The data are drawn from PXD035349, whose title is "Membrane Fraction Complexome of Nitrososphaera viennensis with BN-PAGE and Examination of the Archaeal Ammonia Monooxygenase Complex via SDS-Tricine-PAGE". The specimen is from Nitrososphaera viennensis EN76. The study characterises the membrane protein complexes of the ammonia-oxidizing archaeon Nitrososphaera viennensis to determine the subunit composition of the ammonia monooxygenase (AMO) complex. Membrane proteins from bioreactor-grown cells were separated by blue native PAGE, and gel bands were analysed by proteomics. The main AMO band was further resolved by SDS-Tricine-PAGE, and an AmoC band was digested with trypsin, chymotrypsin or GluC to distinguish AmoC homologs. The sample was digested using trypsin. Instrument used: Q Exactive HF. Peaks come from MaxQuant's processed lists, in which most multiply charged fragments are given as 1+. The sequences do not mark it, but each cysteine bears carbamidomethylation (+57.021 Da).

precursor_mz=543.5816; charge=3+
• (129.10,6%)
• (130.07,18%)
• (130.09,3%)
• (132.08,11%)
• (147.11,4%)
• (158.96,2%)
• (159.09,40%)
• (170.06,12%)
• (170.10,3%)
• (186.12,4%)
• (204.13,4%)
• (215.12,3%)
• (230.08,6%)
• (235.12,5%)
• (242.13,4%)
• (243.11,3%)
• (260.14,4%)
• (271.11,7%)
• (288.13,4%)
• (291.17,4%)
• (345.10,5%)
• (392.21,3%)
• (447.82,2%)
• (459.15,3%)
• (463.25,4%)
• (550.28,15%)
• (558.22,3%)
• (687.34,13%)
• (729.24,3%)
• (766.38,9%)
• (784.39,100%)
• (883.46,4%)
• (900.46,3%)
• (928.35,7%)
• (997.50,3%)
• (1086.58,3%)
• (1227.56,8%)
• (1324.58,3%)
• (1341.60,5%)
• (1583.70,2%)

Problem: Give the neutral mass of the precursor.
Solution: 1627.723 Da, which is the difference m/z − 1.00728 multiplied by 3.

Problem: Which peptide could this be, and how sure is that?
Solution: WTNDDNVPHSATSGK (99%)

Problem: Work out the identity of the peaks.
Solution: 147.11: y1, 204.13: y2, 291.17: y3, 392.21: y4, 463.25: y5, 550.28: y6, 687.34: y7, 784.39: y8, 883.46: y9, 997.50: y10, 1227.56: y12, 1341.60: y13, 288.13: b2, 129.10: y1-H2O, 130.09: y1-NH3, 186.12: y2-H2O, 766.38: y8-H2O, 1324.58: y13-NH3, 729.24: b6-NH3, 260.14: a2, 230.08: internal ND, 235.12: internal PH, 345.10: internal NDD, 459.15: internal NDDN, 159.09: imm W

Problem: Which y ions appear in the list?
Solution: y1, y2, y3, y4, y5, y6, y7, y8, y9, y10, y12 and y13.

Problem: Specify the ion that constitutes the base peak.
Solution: The identity of the m/z 784.39 peak is y8: the last 8 residues (PHSATSGK), charge 1+.

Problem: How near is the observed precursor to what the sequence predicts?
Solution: We calculate m/z 543.5815, so the error is +0.2 ppm.